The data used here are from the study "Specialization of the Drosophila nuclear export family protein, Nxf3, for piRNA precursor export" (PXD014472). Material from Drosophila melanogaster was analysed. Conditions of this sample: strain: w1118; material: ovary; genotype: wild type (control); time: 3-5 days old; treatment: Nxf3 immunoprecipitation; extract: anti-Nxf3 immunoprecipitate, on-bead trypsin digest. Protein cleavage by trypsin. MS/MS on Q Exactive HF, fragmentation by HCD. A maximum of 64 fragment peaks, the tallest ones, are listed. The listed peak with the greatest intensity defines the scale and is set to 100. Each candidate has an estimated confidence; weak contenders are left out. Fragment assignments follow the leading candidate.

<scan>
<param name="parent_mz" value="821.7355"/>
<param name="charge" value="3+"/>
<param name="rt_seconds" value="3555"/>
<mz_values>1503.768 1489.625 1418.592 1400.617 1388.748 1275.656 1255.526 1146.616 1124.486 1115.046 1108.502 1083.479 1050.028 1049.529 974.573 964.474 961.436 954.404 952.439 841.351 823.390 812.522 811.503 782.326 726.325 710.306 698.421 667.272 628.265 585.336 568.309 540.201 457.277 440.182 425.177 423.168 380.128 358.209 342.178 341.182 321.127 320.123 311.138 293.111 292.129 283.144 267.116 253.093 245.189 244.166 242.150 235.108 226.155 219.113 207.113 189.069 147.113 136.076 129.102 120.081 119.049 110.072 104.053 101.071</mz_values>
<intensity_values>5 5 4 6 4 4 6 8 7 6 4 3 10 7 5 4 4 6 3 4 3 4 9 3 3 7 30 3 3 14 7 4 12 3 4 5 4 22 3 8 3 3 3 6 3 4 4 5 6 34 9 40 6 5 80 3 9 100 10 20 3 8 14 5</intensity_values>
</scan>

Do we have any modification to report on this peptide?
No reportable modification.

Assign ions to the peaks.
  101.07 immonium Q
  104.05 immonium M
  110.07 immonium H
  129.10 y1-H2O
  136.08 immonium Y
  147.11 y1
  189.07 int. MG
  207.11 a2
  226.16 y2-H2O
  235.11 b2
  242.15 int. LQ
  244.17 y2
  253.09 int. HD
  341.18 y3-NH3
  342.18 int. QVN
  358.21 y3
  423.17 b4
  425.18 int. DTAH
  457.28 y4
  568.31 y5-NH3
  585.34 y5
  698.42 y6
  811.50 y7
  964.47 y17++
  974.57 y8
  1049.53 y19++
  1050.03 y19++ isotope
  1115.05 y20++
  1146.62 y10
  1275.66 y11
  1388.75 y12
  1489.63 b14
  1503.77 y13

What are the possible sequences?
AYMGIDTAHDLEGDYILQVNPK
Confidence: 0.99
Alternatives: -

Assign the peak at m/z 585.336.
The ion y5 accounts for m/z 585.336: the last 5 residues (QVNPK), charge 1+.

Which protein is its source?
Vitellogenin-1 (Yp1, P02843), residues 386 to 407.

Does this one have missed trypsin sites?
No missed sites.